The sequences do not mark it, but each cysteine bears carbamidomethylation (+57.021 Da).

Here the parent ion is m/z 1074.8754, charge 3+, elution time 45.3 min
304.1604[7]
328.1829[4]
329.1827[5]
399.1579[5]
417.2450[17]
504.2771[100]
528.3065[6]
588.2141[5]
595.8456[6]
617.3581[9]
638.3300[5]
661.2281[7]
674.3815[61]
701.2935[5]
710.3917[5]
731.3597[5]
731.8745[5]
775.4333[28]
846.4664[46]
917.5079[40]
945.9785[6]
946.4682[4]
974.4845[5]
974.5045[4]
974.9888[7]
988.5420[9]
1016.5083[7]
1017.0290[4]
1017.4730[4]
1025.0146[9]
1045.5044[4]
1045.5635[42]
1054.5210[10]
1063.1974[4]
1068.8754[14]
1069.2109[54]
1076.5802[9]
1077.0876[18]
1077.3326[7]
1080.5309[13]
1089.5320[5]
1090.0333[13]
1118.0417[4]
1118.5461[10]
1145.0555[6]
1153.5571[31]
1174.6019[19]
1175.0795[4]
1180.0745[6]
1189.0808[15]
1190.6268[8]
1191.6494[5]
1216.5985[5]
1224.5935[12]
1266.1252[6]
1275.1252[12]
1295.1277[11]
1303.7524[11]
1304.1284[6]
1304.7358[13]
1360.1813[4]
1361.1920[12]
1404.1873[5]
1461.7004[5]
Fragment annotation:
* 304.1604 = y2
* 328.1829 = b3
* 329.1827 = y6-NH3(2+)
* 417.2450 = y3
* 504.2771 = y4
* 528.3065 = b5
* 617.3581 = y5
* 638.3300 = y13(2+)
* 674.3815 = y6
* 731.3597 = y15(2+)
* 775.4333 = y7
* 846.4664 = y8
* 917.5079 = y9
* 945.9785 = b18(2+)
* 974.4845 = b19(2+)
* 974.9888 = b19(2+) M+1
* 988.5420 = y10
* 1016.5083 = b20-NH3(2+)
* 1025.0146 = b20(2+)
* 1045.5635 = y11
* 1068.8754 = prec-H2O(3+)
* 1069.2109 = prec-NH3(3+)
* 1080.5309 = b21-H2O(2+)
* 1089.5320 = b21(2+)
* 1090.0333 = b21(2+) M+1
* 1118.0417 = b22(2+)
* 1118.5461 = b22(2+) M+1
* 1145.0555 = b23-NH3(2+)
* 1153.5571 = b23(2+)
* 1174.6019 = y12
* 1180.0745 = b24-H2O(2+)
* 1189.0808 = b24(2+)
* 1224.5935 = b25(2+)
* 1266.1252 = b26-H2O(2+)
* 1275.1252 = b26(2+)
* 1295.1277 = b27-NH3(2+)
* 1303.7524 = b13
* 1360.1813 = b28(2+)
* 1461.7004 = y15
Interpretation: DLVVTQVVHGAALDVDEEGTEGAAATGISIER, confident, 99%
Modified residues: none | Calculated mass: 3221.6052 Da | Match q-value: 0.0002 | Protein: Uncharacterized protein (LOC101116892, A0AC11BCX1) | Order not fixed by the main ion series: D1-V3, V4-T5, Q6-L13, D14-E17, E31-R32

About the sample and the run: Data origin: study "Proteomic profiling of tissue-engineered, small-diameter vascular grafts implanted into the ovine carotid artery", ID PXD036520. Sample species: Ovis aries. Digestion protease: trypsin. Instrument | timsTOF Pro.